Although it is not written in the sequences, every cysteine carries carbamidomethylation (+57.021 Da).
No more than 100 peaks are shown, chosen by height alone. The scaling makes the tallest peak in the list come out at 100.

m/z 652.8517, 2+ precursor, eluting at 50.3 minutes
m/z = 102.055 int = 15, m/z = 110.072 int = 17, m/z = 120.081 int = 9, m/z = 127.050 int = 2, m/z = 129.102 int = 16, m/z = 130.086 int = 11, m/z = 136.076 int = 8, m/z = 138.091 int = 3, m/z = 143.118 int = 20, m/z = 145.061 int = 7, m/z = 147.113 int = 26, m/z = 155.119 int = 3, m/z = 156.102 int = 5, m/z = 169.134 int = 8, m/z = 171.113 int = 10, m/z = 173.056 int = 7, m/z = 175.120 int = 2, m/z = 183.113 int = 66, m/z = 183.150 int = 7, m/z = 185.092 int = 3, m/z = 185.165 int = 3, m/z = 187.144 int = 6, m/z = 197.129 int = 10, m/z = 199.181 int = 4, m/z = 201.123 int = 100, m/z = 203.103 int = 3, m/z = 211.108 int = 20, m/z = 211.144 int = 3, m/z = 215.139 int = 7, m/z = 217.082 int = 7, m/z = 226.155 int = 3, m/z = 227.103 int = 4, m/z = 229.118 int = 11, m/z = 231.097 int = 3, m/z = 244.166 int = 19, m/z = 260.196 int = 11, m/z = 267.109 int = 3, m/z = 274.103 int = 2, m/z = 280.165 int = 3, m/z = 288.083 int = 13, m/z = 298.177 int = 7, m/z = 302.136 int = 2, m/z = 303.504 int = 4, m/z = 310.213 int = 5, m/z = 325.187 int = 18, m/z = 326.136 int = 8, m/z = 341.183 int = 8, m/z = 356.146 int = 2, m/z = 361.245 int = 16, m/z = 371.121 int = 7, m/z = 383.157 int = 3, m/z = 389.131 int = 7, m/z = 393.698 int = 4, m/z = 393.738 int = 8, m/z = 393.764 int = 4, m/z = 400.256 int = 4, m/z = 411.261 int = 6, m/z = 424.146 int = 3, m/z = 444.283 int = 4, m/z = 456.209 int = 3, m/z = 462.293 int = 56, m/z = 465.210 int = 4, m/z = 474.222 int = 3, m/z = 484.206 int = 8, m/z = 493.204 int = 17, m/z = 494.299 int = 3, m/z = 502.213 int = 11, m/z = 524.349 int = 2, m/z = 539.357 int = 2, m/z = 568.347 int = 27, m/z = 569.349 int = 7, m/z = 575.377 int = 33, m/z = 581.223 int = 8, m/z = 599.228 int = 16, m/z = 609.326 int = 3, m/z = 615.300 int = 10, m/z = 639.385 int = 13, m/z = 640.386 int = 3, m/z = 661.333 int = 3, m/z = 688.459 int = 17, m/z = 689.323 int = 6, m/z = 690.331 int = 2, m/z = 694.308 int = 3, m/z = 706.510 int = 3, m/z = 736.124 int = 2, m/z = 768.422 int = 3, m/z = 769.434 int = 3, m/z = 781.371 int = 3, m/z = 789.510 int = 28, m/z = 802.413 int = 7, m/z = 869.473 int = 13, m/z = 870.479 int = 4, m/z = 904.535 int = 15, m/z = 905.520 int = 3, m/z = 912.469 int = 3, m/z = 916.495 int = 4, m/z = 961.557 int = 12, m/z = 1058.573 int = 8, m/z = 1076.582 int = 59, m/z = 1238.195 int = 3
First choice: EVDGDTLITTIK - 99%
PTMs: none
Chemical formula: C56H97N13O22
Calculated monoisotopic mass: 1303.6871 Da
Backbone bonds with an ion: 10 of 11
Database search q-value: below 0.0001
Interpreted peaks:
201.123 → a2
1076.582 → y10
462.293 → y4
575.377 → y5
789.510 → y7
147.113 → y1
211.108 → b2-H2O
688.459 → y6
129.102 → y1-H2O
599.228 → b6-H2O
361.245 → y3
904.535 → y8
102.055 → a1
288.083 → int. DGD
961.557 → y9
130.086 → y1-NH3
229.118 → b2
260.196 → y2
197.129 → int. TL-H2O
1058.573 → y10-H2O
326.136 → b3-H2O
215.139 → int. TL
173.056 → int. DG
145.061 → int. DG-CO
217.082 → int. DT
389.131 → int. DGDT
187.144 → int. TL-CO
444.283 → y4-H2O
203.103 → int. TT
185.092 → int. TT-H2O
383.157 → b4-H2O
274.103 → int. GDT
Apparently also in the isolation window: VAPEEHPVLLTEAPLNPK (3+), giving b2 171.113, y2 244.166, y5 568.347, y6 639.385, y7 768.422, y8 869.473

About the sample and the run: The sample comes from Schistosoma mansoni. Sample conditions: material: esophageal fragment; time: adult, 45 days after mouse infection. Digestion enzyme: trypsin.